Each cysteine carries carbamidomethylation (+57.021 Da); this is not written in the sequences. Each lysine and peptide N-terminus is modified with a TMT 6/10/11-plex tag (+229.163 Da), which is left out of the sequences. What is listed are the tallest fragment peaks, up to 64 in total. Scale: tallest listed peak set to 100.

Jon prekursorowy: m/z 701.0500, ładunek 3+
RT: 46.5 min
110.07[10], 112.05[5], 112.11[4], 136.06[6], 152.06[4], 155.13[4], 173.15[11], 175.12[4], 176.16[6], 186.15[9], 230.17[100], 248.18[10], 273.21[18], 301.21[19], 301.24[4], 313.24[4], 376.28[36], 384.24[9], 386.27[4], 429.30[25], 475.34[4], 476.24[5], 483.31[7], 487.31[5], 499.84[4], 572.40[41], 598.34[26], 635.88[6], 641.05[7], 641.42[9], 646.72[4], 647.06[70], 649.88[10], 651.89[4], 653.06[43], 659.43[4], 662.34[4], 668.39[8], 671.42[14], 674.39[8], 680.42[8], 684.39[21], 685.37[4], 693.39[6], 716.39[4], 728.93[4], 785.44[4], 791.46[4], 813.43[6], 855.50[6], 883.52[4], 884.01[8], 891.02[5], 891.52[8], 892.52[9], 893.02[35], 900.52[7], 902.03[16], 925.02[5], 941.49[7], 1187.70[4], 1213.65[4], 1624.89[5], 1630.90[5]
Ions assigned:
m/z 230.17: tag ion
m/z 572.40: y3
m/z 376.28: y1
m/z 598.34: b4-CH4SO
m/z 301.21: b1
m/z 273.21: a1
m/z 671.42: y8-H3PO4++
m/z 384.24: b2-CH4SO
m/z 668.39: p-H3PO4+++
m/z 941.49: b7-CH4SO
m/z 483.31: b3-CH4SO
m/z 813.43: b6-CH4SO
m/z 475.34: y2
m/z 728.93: y9-H3PO4++
m/z 662.34: b4
m/z 716.39: b9-H3PO4++
m/z 685.37: b5-CH4SO
m/z 499.84: y5-H3PO4++
Putative peptide: AM[Oxidation]VDSQQKS[Phospho]PVK (fair, 65%); or AM[Oxidation]VDS[Phospho]QQKSPVK (speculative, 30%)
These differ only in where the modification sits.
Protein: Dystonin (DST, Q03001) | Location: 1374-1385 | Species: Homo sapiens

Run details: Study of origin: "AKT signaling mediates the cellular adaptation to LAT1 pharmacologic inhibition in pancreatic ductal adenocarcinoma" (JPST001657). The sample under study is from Homo sapiens. The protease used was trypsin. Analysis was carried out on Q Exactive.